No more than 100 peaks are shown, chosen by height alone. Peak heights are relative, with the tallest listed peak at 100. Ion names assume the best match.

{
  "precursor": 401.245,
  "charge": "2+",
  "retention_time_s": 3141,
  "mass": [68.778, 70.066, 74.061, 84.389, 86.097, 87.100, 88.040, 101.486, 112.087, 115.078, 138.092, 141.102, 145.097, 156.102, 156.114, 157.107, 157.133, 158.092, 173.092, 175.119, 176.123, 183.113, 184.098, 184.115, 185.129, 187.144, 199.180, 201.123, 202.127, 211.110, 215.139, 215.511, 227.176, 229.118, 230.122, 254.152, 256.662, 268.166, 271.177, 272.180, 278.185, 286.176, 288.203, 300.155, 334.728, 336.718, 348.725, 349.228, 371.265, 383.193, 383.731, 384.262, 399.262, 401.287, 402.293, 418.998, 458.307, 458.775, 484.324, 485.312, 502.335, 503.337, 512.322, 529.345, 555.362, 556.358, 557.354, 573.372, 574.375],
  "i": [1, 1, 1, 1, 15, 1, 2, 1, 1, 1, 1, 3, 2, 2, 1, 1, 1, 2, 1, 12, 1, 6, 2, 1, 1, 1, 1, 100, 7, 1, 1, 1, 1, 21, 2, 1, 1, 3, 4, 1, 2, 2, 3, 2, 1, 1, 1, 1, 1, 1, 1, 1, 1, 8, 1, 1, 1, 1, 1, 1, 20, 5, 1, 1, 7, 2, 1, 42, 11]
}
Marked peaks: 175.119 y1 +R, 288.203 y2 +L, 502.335 y4 +TL, 573.372 y5 +A, 229.118 b2 +DL, 300.155 b3 +A, 157.107 y1-H2O, 158.092 y1-NH3, 271.177 y2-NH3, 384.262 y3-NH3, 484.324 y4-H2O, 485.312 y4-NH3, 555.362 y5-H2O, 278.185 y5-H2O^2, 334.728 y6-H2O^2, 211.110 b2-H2O, 383.193 b4-H2O, 88.040 a1, 201.123 a2, 145.097 int. AT-CO, 157.133 int. LA-CO, 173.092 int. AT, 185.129 int. LA, 187.144 int. TL-CO, 199.180 int. LL-CO, 215.139 int. TL, 227.176 int. LL, 268.166 int. LAT-H2O, 286.176 int. LAT, 399.262 int. LATL, 74.061 Imm-T, 86.097 Imm-L/I, 112.087 Imm-R-NH3, 87.100 Imm-L/I iso1, 176.123 y1 iso1, 202.127 a2 iso1, 230.122 b2 iso1, 272.180 y2-NH3 iso1, 503.337 y4 iso1, 574.375 y5 iso1
Rank 1: DLATLLR (confidence 0.90)
Formula: C35H64N10O11; Calculated mass: 800.4756 Da; Protein's organism: Frankia alni; Stretches of unproven order: D1-L2, T4-L5

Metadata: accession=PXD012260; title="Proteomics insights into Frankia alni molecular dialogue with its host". Sample origin: Frankia alni ACN14a. The sample was digested using trypsin. Tandem mass spectra were obtained on Q Exactive.